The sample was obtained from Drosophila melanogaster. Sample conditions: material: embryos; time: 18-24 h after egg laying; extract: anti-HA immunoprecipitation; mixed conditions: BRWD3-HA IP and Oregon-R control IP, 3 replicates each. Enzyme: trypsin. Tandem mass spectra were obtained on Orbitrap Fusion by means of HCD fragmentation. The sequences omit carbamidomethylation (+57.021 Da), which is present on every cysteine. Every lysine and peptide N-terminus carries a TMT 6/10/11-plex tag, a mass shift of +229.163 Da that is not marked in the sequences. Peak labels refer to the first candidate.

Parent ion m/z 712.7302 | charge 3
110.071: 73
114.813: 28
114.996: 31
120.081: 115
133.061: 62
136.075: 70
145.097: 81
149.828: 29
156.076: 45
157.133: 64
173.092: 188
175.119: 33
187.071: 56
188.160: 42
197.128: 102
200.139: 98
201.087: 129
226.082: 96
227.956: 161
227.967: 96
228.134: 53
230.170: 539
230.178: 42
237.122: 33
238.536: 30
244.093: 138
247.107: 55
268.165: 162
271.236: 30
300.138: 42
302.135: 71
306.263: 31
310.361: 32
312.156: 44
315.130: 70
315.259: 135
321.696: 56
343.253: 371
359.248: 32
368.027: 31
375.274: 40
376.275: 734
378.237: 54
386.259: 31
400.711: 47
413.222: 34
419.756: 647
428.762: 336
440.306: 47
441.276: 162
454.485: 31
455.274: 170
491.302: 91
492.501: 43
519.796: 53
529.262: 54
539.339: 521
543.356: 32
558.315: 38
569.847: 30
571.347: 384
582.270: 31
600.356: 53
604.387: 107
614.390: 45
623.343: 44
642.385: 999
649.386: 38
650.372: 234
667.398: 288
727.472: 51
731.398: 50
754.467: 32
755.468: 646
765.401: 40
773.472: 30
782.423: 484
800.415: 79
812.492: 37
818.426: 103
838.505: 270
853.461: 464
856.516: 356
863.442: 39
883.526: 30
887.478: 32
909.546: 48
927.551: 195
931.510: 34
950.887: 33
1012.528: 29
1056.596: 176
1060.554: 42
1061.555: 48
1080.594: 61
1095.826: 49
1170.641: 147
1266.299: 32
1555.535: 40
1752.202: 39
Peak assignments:
376.275 y1+
539.339 y2+
667.398 y3+
782.423 y4+
853.461 y5+
1080.594 y7+
343.253 b1+
440.306 b2+
571.347 b3+
642.385 b4+
755.468 b5+
856.516 b6+
927.551 b7+
1056.596 b8+
1170.641 b9+
359.248 y1-NH3+
649.386 y3-H2O+
650.372 y3-NH3+
765.401 y4-NH3+
838.505 b6-H2O+
909.546 b7-H2O+
315.259 a1+
543.356 a3+
614.390 a4+
727.472 a5+
145.097 TA-CO internal
173.092 TA internal
187.071 AD internal
200.139 NL-CO internal
201.087 AE internal
226.082 EN-H2O internal
228.134 NL internal
244.093 EN internal
300.138 PMA internal
302.135 TAE internal
315.130 AEN internal
413.222 PMAL internal
136.075 Imm-Y
230.170 intact tag
Shortlist:
- LPMALTAENLADQYK [0.99]
Mods: only the fixed ones; Formula: C90[13C]8H160N20[15N]2O28S; Explained intensity: 66%; Backbone bonds with an ion: 14 of 14; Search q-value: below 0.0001; Protein: HL08109p (Acaa, Q9VL70); Residues: 161-175; Precursor neutral mass: 2135.169 Da